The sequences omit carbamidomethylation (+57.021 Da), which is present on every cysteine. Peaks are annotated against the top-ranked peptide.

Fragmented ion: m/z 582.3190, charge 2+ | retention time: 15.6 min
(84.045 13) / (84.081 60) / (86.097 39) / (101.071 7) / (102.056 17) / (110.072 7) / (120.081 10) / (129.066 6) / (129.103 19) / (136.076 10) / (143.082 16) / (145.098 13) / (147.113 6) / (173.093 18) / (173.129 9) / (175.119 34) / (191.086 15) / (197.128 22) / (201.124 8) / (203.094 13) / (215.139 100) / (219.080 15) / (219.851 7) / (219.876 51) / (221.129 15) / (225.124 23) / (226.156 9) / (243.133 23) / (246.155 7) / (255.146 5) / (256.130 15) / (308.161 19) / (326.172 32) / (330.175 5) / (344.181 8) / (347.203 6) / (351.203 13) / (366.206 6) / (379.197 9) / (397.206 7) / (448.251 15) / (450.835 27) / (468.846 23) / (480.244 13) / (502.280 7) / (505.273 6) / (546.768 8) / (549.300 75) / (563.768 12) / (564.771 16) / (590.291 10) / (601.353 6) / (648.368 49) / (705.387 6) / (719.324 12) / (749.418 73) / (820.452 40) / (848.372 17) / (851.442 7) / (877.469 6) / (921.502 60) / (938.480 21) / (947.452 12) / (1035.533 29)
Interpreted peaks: y1 (175.119); y4 (502.280); y5 (601.353); y7 (851.442); y8 (938.480); y9 (1035.533); b2 (226.156); b7^2 (397.206); y2-NH3 (255.146); K-NH3 immonium (84.081); Y immonium (136.076)
Best match: KPSSYVMVPR
Reliability: 0.90
Elemental formula: C52H86N14O14S
Calculated mass: 1162.6169 Da
Intensity explained: 15%
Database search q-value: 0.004
Protein match: Large ribosomal subunit protein bL17m (MRPL8, P22353)
Stretches of unproven order: S4-Y5, V8-P9

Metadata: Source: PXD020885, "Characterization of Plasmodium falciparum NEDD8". Taxon: Saccharomyces cerevisiae. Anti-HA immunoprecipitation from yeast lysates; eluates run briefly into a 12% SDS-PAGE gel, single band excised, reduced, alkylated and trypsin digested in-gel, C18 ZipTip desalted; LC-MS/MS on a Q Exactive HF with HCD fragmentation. Conditions of this sample: strain: BY4741; material: anti-HA immunoprecipitate of cell lysate; genotype: wild type; treatment: anti-HA immunoprecipitation; medium: YPD; extract: in-gel tryptic digest. The protein sample was treated with trypsin for digestion. The mass spectrometer used was Q Exactive HF, with HCD as the fragmentation method.